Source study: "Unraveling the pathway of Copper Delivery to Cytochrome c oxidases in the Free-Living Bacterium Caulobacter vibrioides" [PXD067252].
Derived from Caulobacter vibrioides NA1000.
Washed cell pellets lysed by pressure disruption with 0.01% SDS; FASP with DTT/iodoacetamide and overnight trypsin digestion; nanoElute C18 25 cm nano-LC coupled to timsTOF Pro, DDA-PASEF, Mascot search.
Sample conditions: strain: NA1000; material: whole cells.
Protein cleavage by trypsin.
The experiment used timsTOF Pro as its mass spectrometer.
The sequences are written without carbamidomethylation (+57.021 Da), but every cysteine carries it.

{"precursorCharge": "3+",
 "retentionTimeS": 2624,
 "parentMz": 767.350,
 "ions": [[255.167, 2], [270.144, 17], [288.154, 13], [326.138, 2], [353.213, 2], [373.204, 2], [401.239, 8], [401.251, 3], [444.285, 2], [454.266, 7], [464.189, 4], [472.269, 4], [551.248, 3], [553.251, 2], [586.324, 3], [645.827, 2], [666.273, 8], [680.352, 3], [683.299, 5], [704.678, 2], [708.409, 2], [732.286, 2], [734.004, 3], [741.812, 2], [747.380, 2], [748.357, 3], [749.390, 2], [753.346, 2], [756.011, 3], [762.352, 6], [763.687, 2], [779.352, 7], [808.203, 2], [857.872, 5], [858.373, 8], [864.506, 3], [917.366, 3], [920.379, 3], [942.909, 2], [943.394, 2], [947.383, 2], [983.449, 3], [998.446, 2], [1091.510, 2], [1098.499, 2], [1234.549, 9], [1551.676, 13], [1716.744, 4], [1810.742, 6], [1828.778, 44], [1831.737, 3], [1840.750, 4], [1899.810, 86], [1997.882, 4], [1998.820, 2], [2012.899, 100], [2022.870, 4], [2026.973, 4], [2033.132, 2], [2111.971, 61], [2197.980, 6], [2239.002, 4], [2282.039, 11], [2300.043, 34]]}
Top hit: TSVLANYWMHNGFLDMSGEK
ID confidence: 0.99
Elemental formula: C102H150N26O31S2
Calculated monoisotopic mass: 2299.0402 Da
Backbone bonds with an ion: 12 of 19
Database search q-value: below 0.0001
Protein: Cysteine--tRNA ligase (cysS, B8GZS3)
Protein positions: 250-269
Precursor neutral mass: 2299.028 Da
Peak annotations:
b3-H2O: 270.144
b3: 288.154
b4: 401.239
b5-H2O: 454.266
internal NYW: 464.189
b5: 472.269
y5: 551.248
b6: 586.324
y6: 666.273
y12^2+: 683.299
b7: 749.390
y7: 779.352
y14^2+: 857.872
y14^2+ isotope: 858.373
y9: 983.449
y17-NH3^2+: 998.446
y11: 1234.549
y13: 1551.676
y15-H2O: 1810.742
y15: 1828.778
y16: 1899.810
y17: 2012.899
y18: 2111.971
precursor: 2300.043